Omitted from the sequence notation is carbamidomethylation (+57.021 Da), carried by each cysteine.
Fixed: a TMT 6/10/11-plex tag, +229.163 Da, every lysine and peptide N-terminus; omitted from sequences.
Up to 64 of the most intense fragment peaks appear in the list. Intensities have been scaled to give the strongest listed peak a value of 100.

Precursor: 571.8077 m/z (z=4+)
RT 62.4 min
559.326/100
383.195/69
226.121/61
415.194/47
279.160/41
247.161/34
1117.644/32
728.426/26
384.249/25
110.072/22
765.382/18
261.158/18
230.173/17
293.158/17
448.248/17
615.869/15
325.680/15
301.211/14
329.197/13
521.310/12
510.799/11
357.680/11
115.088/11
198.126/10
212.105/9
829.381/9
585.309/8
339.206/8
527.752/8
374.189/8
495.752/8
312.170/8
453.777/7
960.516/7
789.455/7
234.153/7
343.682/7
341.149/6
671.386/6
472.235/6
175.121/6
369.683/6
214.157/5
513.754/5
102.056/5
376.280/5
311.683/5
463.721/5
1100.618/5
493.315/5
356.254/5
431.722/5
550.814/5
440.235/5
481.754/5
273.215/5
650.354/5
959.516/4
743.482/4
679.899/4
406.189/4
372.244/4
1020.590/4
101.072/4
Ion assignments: y1 (175.121) | y3 (329.197) | y5 (743.482) | y5 2+ (372.244) | y6 2+ (453.777) | y7 (1020.590) | y7 2+ (510.799) | y8 (1117.644) | y8 2+ (559.326) | y9 2+ (615.869) | y10 2+ (679.899) | y11 2+ (728.426) | b1 (301.211) | b2 (448.248) | b3 (585.309) | b3 2+ (293.158) | b4 2+ (357.680) | b5 (829.381) | b5 2+ (415.194) | b6 2+ (463.721) | b7 2+ (527.752) | y3-NH3 (312.170) | y8-NH3 (1100.618) | y8-NH3 2+ (550.814) | y10-NH3 2+ (671.386) | b2-CH4SO (384.249) | b3-CH4SO (521.310) | b4-CH4SO (650.354) | b5-CH4SO (765.382) | b5-H2O 2+ (406.189) | a1 (273.215) | PQ-CO internal (198.126) | PN internal (212.105) | PQ internal (226.121) | PQI internal (339.206) | DPQ internal (341.149) | PNYGK internal (789.455) | Imm-Q (101.072) | Imm-E (102.056) | Imm-H (110.072) | whole tag (230.173)
Ranking:
#1 AM[Oxidation]HEDPQIPNYGKPGR	0.99
Modifications: oxidation on M2
Calculated monoisotopic mass: 2283.1836 Da
Precursor mass error: +7.9 ppm
Intensity explained: 68%
Backbone bonds with an ion: 13 of 15
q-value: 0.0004
Protein match: Methionine aminopeptidase (map, B8G1Y8)
Taxon: Desulfitobacterium hafniense
Observed mass: 2283.202 Da

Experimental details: Species: Desulfitobacterium hafniense DCB-2. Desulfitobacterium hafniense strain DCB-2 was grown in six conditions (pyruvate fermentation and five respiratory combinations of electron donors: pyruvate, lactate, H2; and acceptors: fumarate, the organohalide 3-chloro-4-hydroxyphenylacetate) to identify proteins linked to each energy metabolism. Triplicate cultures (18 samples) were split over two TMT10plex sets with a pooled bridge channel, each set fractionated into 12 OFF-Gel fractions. Recorded for this sample: strain: DCB-2; material: cells; extract: OFF-Gel peptide fraction; fraction: 09. Digestion protease: trypsin. The instrument was Orbitrap Fusion Lumos, and the fragmentation method was HCD.